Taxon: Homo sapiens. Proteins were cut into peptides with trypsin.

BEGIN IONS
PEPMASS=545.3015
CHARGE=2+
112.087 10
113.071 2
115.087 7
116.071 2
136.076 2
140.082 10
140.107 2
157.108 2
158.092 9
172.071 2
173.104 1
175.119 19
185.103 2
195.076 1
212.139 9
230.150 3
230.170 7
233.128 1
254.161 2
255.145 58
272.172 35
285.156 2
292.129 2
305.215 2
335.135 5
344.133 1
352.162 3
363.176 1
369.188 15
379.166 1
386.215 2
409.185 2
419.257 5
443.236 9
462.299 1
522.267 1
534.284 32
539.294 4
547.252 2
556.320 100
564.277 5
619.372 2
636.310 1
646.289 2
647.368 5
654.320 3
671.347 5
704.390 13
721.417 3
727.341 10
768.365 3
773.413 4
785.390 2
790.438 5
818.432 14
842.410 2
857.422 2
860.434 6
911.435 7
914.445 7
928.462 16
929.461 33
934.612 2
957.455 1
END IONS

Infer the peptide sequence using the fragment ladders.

Since the precursor at m/z 545.3015 has charge 2+, its neutral mass is 1088.588 Da.

Reading from the C-terminal end, the y series starts at water plus a proton (19.018):
y1 175.119: +156.101 = R
y2 272.172: +97.053 = P
y3 386.215: +114.043 = N
y4 443.236: +57.021 = G
y5 556.320: +113.084 = L/I
y6 671.347: +115.027 = D
Subtracting the last y ion from MH+: 418.25 = N with the terminal +304.21

b series, N-terminal end first, starting from the mass of a proton (1.007):
b1 419.257: +418.250 = N with the terminal +304.21
b2 534.284: +115.027 = D
b3 647.368: +113.084 = L/I
b4 704.390: +57.022 = G
b5 818.432: +114.042 = N
From the last b ion up to MH+ less water: 253.15 = a gap (could be P + R, in either order)

So the match is [TMTpro]-NDLGNPR, and its mass works out to 1088.590 Da. Telling L from I takes more than these masses.

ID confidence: 99%
Ion assignments:
imm(R-17): 112.087
y1-18: 157.108
y1-17: 158.092
internal GN: 172.071
y1: 175.119
y2-18: 254.161
y2-17: 255.145
y2: 272.172
internal LGN: 285.156
cleaved tag: 305.215
y3-17: 369.188
y3: 386.215
b1: 419.257
y4: 443.236
b2: 534.284
y5-17: 539.294
y5: 556.320
a3: 619.372
b3: 647.368
y6-17: 654.320
y6: 671.347
b4: 704.390
a5: 790.438
b5: 818.432